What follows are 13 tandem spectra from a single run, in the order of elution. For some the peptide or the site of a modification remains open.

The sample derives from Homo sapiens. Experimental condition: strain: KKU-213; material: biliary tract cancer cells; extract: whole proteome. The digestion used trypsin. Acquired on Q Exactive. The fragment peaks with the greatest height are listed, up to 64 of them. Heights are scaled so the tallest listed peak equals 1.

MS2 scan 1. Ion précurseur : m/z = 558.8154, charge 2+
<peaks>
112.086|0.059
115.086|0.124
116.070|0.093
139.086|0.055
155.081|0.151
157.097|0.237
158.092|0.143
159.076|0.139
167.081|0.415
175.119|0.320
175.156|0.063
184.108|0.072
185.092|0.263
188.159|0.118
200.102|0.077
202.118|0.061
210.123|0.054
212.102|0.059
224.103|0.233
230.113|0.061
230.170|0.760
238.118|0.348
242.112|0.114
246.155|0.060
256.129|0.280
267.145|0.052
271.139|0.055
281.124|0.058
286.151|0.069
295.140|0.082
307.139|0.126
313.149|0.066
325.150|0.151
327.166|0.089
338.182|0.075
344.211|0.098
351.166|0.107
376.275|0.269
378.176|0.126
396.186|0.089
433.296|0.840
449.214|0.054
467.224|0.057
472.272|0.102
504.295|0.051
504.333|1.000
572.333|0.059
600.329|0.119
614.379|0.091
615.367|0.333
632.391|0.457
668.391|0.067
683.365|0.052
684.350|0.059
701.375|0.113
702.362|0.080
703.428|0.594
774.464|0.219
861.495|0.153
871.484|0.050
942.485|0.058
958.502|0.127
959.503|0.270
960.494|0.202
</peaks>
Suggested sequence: TGPSAAQAGK(tmt) (0.99)
Bond coverage: 8 of 9
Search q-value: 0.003
Organism: Homo sapiens
Observed mass: 1115.616 Da
Stretches of unproven order: T1-G2
Peak annotations:
y1: 376.275
y2: 433.296
y3: 504.333
y4: 632.391
y5: 703.428
y6: 774.464
y7: 861.495
b2: 159.076
b3: 256.129
y4-H2O: 614.379
y4-NH3: 615.367
b3-H2O: 238.118
b4-H2O: 325.150
b5-H2O: 396.186
b6-H2O: 467.224
int(GP): 155.081
int(PS-CO): 157.097
int(PS-H2O): 167.081
int(PS): 185.092
int(AQ): 200.102
int(SAA-H2O): 212.102
int(GPS-H2O): 224.103
int(SAA): 230.113
int(GPS): 242.112
int(AAQ): 271.139
int(GPSA): 313.149
int(PSAA): 327.166
intact tag: 230.170

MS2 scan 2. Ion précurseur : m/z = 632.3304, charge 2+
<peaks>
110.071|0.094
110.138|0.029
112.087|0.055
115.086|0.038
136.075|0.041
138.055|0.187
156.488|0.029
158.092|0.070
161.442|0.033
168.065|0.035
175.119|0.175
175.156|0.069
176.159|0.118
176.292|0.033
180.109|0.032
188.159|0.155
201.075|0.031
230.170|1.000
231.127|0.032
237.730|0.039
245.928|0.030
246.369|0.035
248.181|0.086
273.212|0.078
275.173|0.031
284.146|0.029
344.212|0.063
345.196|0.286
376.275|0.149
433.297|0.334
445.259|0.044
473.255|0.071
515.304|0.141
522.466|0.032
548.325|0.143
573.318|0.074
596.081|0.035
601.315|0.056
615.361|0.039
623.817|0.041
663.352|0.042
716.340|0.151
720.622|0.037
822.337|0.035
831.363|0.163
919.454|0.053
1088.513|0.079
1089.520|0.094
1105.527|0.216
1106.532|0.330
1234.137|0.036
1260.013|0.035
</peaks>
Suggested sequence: (tmt)-N(deam)QQDDGK(tmt) (0.95)
Bond coverage: 6 of 6
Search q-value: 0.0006
Organism: Homo sapiens
Observed mass: 1262.646 Da
Stretches of unproven order: none
Peak annotations:
y1: 376.275
y2: 433.297
y3: 548.325
y4: 663.352
b1: 345.196
b2: 473.255
b3: 601.315
b4: 716.340
b5: 831.363
a2: 445.259
a3: 573.318
precursor-NH3^2+: 623.817
intact tag: 230.170

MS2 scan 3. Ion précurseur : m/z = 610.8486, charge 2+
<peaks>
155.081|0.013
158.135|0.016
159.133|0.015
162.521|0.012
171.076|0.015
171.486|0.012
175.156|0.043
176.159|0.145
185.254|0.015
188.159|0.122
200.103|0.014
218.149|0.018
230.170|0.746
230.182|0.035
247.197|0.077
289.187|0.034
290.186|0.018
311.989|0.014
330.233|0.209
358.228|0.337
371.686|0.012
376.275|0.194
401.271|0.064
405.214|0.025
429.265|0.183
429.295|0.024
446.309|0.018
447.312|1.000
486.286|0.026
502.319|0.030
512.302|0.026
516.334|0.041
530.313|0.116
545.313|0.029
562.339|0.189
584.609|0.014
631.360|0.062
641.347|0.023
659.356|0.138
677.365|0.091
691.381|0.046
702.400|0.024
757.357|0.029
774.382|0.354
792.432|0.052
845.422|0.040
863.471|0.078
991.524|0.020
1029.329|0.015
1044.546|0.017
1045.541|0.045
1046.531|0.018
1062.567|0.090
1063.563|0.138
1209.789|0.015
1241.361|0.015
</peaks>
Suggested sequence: (tmt)-QATEN(deam)AK(tmt) (0.99)
Bond coverage: 6 of 6
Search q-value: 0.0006
Organism: Homo sapiens
Observed mass: 1219.683 Da
Stretches of unproven order: none
Peak annotations:
y1: 376.275
y2: 447.312
y3: 562.339
y4: 691.381
y5: 792.432
y6: 863.471
b1: 358.228
b2: 429.265
b3: 530.313
b4: 659.356
b5: 774.382
b6: 845.422
y3-NH3: 545.313
b3-H2O: 512.302
b4-H2O: 641.347
b5-NH3: 757.357
a1: 330.233
a2: 401.271
a3: 502.319
a4: 631.360
intact tag: 230.170

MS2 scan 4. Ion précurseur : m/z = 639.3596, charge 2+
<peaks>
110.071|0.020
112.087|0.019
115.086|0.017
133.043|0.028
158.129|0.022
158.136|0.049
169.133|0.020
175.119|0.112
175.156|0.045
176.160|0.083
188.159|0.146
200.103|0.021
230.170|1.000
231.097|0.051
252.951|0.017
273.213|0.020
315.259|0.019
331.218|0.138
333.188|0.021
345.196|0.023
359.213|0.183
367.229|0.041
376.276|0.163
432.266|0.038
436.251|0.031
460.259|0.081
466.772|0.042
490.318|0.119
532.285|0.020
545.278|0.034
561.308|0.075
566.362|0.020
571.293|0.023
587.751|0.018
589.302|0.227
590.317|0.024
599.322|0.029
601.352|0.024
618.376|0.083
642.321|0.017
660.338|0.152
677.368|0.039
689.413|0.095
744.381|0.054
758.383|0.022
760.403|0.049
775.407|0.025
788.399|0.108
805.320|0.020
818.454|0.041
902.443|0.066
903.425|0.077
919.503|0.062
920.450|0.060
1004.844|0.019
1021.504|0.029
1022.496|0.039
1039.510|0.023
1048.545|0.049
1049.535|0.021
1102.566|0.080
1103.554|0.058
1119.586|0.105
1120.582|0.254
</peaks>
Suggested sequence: (tmt)-Q(deam)TEAQNK(tmt) (0.99)
Bond coverage: 6 of 6
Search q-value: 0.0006
Organism: Homo sapiens
Observed mass: 1276.705 Da
Stretches of unproven order: none
Peak annotations:
y1: 376.276
y2: 490.318
y3: 618.376
y4: 689.413
y5: 818.454
y6: 919.503
b1: 359.213
b2: 460.259
b3: 589.302
b4: 660.338
b5: 788.399
b6: 902.443
y3-NH3: 601.352
b3-H2O: 571.293
a1: 331.218
a2: 432.266
a3: 561.308
a5: 760.403
intact tag: 230.170

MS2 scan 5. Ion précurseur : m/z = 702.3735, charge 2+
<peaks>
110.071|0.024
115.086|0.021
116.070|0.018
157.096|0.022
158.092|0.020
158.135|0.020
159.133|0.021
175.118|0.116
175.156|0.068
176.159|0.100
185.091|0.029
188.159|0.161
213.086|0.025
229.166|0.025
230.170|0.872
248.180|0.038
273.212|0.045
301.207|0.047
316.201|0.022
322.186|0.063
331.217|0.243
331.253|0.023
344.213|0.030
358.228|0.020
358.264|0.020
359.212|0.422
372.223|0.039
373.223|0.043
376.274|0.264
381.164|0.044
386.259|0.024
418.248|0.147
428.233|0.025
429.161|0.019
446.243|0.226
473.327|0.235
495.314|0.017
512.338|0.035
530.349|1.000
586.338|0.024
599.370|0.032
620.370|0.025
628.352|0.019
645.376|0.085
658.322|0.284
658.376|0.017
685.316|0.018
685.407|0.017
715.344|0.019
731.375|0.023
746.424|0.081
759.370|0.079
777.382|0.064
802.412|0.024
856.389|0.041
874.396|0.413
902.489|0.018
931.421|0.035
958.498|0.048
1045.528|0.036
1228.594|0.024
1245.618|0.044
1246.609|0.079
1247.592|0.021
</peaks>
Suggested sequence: (tmt)-ESPDTN(deam)GPK(tmt) (0.99)
Bond coverage: 7 of 8
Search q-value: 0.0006
Organism: Homo sapiens
Observed mass: 1402.732 Da
Stretches of unproven order: P3-D4
Peak annotations:
y1: 376.274
y2: 473.327
y3: 530.349
y4: 645.376
y5: 746.424
y7: 958.498
y8: 1045.528
b1: 359.212
b2: 446.243
b4: 658.322
b5: 759.370
b6: 874.396
b7: 931.421
y1-H2O: 358.264
y3-H2O: 512.338
y4-NH3: 628.352
b2-H2O: 428.233
b6-H2O: 856.389
a1: 331.217
a2: 418.248
a5: 731.375
int(SP-CO): 157.096
int(SP): 185.091
int(PD): 213.086
int(PDTN(deam)): 429.161
intact tag: 230.170

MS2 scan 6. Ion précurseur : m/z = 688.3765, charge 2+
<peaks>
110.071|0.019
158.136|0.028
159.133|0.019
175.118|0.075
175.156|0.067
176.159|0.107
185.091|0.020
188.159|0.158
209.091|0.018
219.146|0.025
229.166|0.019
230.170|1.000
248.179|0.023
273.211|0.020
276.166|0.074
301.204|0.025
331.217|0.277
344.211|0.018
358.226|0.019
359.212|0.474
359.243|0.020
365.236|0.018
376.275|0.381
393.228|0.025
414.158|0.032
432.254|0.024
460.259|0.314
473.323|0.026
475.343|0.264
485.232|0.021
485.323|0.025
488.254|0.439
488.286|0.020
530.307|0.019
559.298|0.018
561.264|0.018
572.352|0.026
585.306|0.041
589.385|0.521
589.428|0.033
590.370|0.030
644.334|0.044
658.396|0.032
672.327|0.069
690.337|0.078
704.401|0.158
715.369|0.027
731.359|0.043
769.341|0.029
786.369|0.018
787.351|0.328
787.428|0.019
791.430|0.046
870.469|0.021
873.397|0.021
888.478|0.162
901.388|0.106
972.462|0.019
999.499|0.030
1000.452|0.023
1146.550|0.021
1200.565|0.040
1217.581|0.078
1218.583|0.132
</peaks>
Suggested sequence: (tmt)-EEPSN(deam)NVK(tmt) (0.98)
Bond coverage: 6 of 7
Organism: Homo sapiens
Observed mass: 1374.738 Da
Stretches of unproven order: S4-N5
Peak annotations:
y1: 376.275
y2: 475.343
y3: 589.385
b1: 359.212
b2: 488.254
b3: 585.306
a1: 331.217
a2: 460.259
int(PS): 185.091
int(PSN(deam)N): 414.158
intact tag: 230.170

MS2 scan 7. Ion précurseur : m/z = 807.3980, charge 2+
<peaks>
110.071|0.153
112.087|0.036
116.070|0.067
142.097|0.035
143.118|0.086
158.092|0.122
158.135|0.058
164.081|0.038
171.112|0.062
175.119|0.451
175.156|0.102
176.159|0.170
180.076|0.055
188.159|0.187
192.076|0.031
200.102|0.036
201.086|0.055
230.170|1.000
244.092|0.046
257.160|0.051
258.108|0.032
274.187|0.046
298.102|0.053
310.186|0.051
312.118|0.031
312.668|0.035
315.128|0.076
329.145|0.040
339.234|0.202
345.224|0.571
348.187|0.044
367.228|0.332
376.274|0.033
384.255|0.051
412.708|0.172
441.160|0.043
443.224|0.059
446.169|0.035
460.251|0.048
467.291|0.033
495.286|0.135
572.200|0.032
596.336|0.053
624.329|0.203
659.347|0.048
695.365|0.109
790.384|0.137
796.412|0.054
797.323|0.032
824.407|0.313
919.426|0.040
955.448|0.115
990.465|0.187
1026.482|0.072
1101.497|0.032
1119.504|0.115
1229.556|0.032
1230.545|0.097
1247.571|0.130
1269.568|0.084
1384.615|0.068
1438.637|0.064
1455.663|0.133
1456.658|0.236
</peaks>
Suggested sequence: (tmt)-HQEAEMAQN(deam)AVR (0.99)
Bond coverage: 11 of 11
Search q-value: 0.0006
Organism: Homo sapiens
Observed mass: 1612.781 Da
Stretches of unproven order: none
Peak annotations:
y1: 175.119
y2: 274.187
y3: 345.224
y4: 460.251
y6: 659.347
y7: 790.384
y8: 919.426
y9: 990.465
y10: 1119.504
y11: 1247.571
b1: 367.228
b2: 495.286
b3: 624.329
b4: 695.365
b5: 824.407
b6: 955.448
b7: 1026.482
b9: 1269.568
y1-NH3: 158.092
y2-NH3: 257.160
y4-NH3: 443.224
y10-H2O: 1101.497
y11-H2O: 1229.556
y11-NH3: 1230.545
a1: 339.234
a2: 467.291
a3: 596.336
a5: 796.412
int(AV-CO): 143.118
int(AV): 171.112
int(AQ): 200.102
int(EA): 201.086
int(QN(deam)): 244.092
int(QE): 258.108
int(AQN(deam)): 315.128
int(QEA): 329.145
int(MAQN(deam)): 446.169
immonium H: 110.071
immonium R-NH3: 112.087
intact tag: 230.170

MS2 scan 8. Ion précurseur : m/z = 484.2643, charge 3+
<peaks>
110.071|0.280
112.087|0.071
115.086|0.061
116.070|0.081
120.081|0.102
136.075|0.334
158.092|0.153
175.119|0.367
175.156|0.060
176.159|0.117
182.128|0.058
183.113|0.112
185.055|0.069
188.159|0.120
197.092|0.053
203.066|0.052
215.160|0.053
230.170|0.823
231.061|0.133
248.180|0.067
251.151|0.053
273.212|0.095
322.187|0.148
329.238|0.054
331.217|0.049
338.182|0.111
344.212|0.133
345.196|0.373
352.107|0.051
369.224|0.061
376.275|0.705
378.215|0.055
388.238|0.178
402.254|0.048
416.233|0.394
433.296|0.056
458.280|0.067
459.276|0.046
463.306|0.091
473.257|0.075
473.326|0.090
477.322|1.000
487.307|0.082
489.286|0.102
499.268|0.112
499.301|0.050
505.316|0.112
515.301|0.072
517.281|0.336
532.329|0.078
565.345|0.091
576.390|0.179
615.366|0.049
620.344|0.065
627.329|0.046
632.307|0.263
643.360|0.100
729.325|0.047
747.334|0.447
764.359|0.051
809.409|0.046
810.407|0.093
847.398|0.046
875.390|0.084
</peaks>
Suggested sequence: (tmt)-DATN(deam)DQVTK(tmt) (0.99)
Bond coverage: 8 of 8
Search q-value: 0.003
Organism: Homo sapiens
Observed mass: 1449.771 Da
Stretches of unproven order: none
Peak annotations:
y1: 376.275
y2: 477.322
y3: 576.390
b1: 345.196
b2: 416.233
b3: 517.281
b4: 632.307
b5: 747.334
b6: 875.390
y4-NH3^2+: 344.212
b3-H2O: 499.268
b5-H2O: 729.325
a2: 388.238
a3: 489.286
a6: 847.398
int(N(deam)D-CO): 203.066
int(N(deam)D): 231.061
intact tag: 230.170

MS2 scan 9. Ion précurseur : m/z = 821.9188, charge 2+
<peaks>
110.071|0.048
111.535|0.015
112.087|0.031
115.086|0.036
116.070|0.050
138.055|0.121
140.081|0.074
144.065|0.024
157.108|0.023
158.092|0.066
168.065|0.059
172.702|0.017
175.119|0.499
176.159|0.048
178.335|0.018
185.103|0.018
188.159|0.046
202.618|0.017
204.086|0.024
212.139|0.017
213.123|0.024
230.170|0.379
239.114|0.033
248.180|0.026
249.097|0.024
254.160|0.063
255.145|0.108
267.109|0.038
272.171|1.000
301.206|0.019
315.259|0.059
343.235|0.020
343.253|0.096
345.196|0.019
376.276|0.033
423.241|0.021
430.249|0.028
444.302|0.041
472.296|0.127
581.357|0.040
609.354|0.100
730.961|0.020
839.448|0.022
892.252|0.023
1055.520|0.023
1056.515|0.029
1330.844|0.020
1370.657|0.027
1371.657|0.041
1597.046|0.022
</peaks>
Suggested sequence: (tmt)-IEHTETDTVDPR via the M+1 peak (0.99)
Bond coverage: 7 of 11
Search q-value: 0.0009
Organism: Homo sapiens
Observed mass: 1641.823 Da (M+1 peak)
Stretches of unproven order: T4-E5, T6-D7, T8-D10
Peak annotations:
y1: 175.119
y2: 272.171
b1: 343.253
b2: 472.296
b3: 609.354
b5: 839.448
b7: 1055.520
b10: 1370.657
y1-H2O: 157.108
y1-NH3: 158.092
y2-H2O: 254.160
y2-NH3: 255.145
a1: 315.259
a2: 444.302
a3: 581.357
int(HT): 239.114
int(EH-H2O): 249.097
int(EH): 267.109
immonium H: 110.071
immonium R-NH3: 112.087
intact tag: 230.170
b7 M+1: 1056.515
b10 M+1: 1371.657

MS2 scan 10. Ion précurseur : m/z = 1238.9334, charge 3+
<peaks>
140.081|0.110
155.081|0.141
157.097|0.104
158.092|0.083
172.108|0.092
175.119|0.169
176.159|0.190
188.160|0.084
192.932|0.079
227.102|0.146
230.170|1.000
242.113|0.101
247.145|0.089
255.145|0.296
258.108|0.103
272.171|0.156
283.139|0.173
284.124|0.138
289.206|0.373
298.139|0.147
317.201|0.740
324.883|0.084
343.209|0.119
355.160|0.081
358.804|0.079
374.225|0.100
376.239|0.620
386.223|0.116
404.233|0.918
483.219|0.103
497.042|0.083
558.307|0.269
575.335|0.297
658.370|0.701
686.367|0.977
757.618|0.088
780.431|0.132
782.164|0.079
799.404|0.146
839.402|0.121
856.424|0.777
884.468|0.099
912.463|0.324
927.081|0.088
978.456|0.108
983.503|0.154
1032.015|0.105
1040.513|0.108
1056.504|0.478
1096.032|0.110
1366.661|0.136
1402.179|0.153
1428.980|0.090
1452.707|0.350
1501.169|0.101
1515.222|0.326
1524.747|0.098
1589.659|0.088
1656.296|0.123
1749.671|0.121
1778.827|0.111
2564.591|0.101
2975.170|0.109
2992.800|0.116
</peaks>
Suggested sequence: (tmt)-SSPGQPEAGPEGAQ(deam)ERPSQAAPAVEAEGPGSSQAPR (0.35) / (tmt)-SSPGQPEAGPEGAQERPSQAAPAVEAEGPGSSQAPR via the M+1 peak (0.35) / (tmt)-SSPGQPEAGPEGAQERPSQ(deam)AAPAVEAEGPGSSQAPR (0.05) / other (0.25)
Observed mass: 3713.778 Da
Peak annotations, taking the likeliest candidate:
y1: 175.119
y2: 272.171
y3: 343.209
y3^2+: 172.108
y8: 799.404
y9: 856.424
y11: 1056.504
y15: 1452.707
y21^2+: 1032.015
y31^2+: 1515.222
b1: 317.201
b2: 404.233
b4: 558.307
b5: 686.367
b7: 912.463
b8: 983.503
b9: 1040.513
y1-NH3: 158.092
y2-NH3: 255.145
y9-NH3: 839.402
b2-H2O: 386.223
a1: 289.206
a2: 376.239
a5: 658.370
a7: 884.468
int(PG): 155.081
int(PE): 227.102
int(SPG): 242.113
int(EAG): 258.108
int(PGQ): 283.139
int(GPE): 284.124
int(PEA): 298.139
int(QPE): 355.160
intact tag: 230.170

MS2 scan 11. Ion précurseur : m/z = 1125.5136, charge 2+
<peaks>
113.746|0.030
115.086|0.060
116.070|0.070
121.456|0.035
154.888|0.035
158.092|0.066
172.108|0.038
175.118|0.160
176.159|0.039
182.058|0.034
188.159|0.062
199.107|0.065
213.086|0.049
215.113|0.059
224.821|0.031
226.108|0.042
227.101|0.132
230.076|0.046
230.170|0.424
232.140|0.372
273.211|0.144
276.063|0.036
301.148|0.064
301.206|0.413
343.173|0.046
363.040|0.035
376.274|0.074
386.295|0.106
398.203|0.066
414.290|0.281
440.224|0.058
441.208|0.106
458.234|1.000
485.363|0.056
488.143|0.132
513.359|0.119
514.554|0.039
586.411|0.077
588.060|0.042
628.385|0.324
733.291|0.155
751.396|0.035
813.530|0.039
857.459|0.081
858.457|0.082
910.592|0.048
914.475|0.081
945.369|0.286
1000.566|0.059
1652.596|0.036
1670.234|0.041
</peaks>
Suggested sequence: (tmt)-ALVDNDGLYDPDC(cam)DPEGR (0.99)
Bond coverage: 11 of 17
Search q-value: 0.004
Organism: Homo sapiens
Observed mass: 2249.013 Da
Stretches of unproven order: N5-D6, L8-D10, P11-D12, C13-D14, P15-E16
Peak annotations:
y1: 175.118
y2: 232.140
y4: 458.234
y6: 733.291
y8: 945.369
b1: 301.206
b2: 414.290
b3: 513.359
b4: 628.385
b6: 857.459
b7: 914.475
y1-NH3: 158.092
y2-NH3: 215.113
y3-H2O: 343.173
y4-H2O: 440.224
y4-NH3: 441.208
a1: 273.211
a2: 386.295
a3: 485.363
int(PE-CO): 199.107
int(DP): 213.086
int(PE): 227.101
int(DN): 230.076
int(DC(cam)): 276.063
int(DPDC(cam)): 488.143
intact tag: 230.170
b6 M+1: 858.457

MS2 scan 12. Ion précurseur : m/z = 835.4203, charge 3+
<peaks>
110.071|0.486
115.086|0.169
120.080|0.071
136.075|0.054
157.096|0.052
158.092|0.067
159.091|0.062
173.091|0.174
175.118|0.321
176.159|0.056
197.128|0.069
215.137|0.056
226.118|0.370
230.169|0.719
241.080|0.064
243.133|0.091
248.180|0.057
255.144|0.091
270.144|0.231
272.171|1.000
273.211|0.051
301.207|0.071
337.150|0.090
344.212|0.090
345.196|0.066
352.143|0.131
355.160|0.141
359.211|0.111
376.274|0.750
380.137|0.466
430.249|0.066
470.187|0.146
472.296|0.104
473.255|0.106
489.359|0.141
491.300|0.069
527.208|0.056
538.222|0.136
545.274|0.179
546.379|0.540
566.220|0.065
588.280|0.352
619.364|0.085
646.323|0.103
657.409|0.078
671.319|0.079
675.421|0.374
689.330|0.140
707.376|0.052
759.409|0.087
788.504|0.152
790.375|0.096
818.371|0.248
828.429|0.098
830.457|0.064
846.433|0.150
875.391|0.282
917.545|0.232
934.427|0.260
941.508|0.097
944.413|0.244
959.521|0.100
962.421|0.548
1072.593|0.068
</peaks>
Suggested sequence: (tmt)-NEN(deam)TEGSPQEDGVELEGLK(tmt) (0.95) / (tmt)-N(deam)ENTEGSPQEDGVELEGLK(tmt) (0.05)
Bond coverage: 13 of 18
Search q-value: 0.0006
Organism: Homo sapiens
Observed mass: 2503.239 Da
Stretches of unproven order: P8-V13
Peak annotations, taking the likeliest candidate:
y1: 376.274
y2: 489.359
y3: 546.379
y4: 675.421
y5: 788.504
y6: 917.545
b1: 344.212
b2: 473.255
b3: 588.280
b4: 689.330
b5: 818.371
b6: 875.391
b7: 962.421
y4-H2O: 657.409
b4-H2O: 671.319
b7-H2O: 944.413
a5: 790.375
a7: 934.427
int(PQE-H2O): 337.150
int(PQE): 355.160
int(PQED): 470.187
int(PQEDG): 527.208
intact tag: 230.169

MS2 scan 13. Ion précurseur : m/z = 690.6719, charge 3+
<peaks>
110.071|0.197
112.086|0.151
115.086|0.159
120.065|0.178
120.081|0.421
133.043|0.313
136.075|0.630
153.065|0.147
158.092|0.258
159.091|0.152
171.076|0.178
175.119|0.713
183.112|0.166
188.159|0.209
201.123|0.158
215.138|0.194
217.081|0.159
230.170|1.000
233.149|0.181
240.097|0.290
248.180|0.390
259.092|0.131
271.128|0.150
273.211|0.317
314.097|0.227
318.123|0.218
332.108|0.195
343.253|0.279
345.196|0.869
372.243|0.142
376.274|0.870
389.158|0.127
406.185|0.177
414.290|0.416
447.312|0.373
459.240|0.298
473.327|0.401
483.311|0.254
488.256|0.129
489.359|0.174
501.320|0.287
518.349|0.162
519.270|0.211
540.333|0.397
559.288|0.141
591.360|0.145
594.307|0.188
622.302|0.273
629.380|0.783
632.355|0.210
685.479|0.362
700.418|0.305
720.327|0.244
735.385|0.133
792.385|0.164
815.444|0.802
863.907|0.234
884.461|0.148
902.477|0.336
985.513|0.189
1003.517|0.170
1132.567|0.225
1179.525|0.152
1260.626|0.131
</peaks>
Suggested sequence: (tmt)-N(deam)NYLREEEC(cam)ILAC(cam)R (0.90) / (tmt)-NN(deam)YLREEEC(cam)ILAC(cam)R (0.05)
Bond coverage: 9 of 13
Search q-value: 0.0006
Organism: Homo sapiens
Observed mass: 2068.994 Da
Stretches of unproven order: R5-E8, A12-C13
Peak annotations, taking the likeliest candidate:
y1: 175.119
y3: 406.185
y4: 519.270
y5: 632.355
y6: 792.385
b1: 345.196
b2: 459.240
b3: 622.302
b4: 735.385
y1-NH3: 158.092
y2-NH3: 318.123
y3-NH3: 389.158
a3: 594.307
immonium R-NH3: 112.086
immonium C(cam): 133.043
immonium Y: 136.075
intact tag: 230.170